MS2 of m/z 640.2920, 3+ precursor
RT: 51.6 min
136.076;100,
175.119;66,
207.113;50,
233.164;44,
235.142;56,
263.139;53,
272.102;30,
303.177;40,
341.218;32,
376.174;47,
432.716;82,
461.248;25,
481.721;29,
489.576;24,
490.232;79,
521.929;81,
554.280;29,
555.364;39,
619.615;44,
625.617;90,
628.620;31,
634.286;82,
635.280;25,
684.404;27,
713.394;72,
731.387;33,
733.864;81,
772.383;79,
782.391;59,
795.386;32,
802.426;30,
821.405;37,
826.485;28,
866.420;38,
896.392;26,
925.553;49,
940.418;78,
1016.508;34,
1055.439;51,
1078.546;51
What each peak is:
175.119,y1
303.177,y2
713.394,y6
826.485,y7
490.232,y8++
940.418,b8
481.721,y8-NH3++
207.113,a2
634.286,p-H2O+++
136.076,imm(Y)
ID: AYTGREFDDLPLAEQR plus a calcium ion in place of two protons (+37.947 Da), site not determined (prob. 0.40)

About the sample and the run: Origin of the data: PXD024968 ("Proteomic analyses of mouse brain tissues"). Sample origin: Mus musculus. Proteolytic enzyme: trypsin. Mass spectrometer: Q Exactive HF. Fragmentation method: HCD.